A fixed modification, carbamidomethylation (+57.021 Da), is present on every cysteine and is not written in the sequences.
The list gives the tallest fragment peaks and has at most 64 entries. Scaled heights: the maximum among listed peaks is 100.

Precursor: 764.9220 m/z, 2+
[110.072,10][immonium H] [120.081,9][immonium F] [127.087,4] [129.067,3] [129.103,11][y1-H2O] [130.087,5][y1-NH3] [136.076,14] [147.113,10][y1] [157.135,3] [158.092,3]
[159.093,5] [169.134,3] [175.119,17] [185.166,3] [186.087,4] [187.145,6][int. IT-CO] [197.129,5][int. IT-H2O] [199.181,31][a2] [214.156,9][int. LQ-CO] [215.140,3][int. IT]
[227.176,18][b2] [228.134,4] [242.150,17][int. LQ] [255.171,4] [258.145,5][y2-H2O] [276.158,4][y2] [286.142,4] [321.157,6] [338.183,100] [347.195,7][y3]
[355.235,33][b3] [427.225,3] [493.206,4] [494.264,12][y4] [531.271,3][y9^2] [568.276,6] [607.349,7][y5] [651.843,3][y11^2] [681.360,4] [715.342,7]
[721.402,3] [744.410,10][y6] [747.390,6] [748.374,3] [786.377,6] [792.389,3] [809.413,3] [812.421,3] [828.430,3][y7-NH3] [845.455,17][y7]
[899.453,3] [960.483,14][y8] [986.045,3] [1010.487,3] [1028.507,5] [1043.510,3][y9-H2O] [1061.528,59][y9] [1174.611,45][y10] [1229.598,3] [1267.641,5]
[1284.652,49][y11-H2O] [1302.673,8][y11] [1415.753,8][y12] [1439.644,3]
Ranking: {"ILQITDTHLFAEK": "99%"}
PTMs: none
Matched intensity: 63%
Cleavages seen: 12 of 12
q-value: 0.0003
Taxon: Enterobacter cloacae
Precursor neutral mass: 1527.829 Da

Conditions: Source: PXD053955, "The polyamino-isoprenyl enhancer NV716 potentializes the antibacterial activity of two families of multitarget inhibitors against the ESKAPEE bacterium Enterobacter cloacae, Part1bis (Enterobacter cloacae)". The sample was prepared from Enterobacter cloacae. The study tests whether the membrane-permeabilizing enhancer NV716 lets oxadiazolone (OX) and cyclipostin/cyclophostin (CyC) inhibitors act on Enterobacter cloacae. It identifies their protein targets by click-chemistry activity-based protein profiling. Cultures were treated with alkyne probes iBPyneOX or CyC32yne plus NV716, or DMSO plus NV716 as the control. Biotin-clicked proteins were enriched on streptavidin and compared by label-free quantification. Experimental condition: strain: ATCC 23355; material: cell lysate; extract: streptavidin enrichment of click-labelled proteins. Enzymatic digestion was performed using trypsin. For these measurements the instrument was Q Exactive Plus. Fragment m/z values are singly charged equivalents where a charge could be assigned, and as recorded otherwise.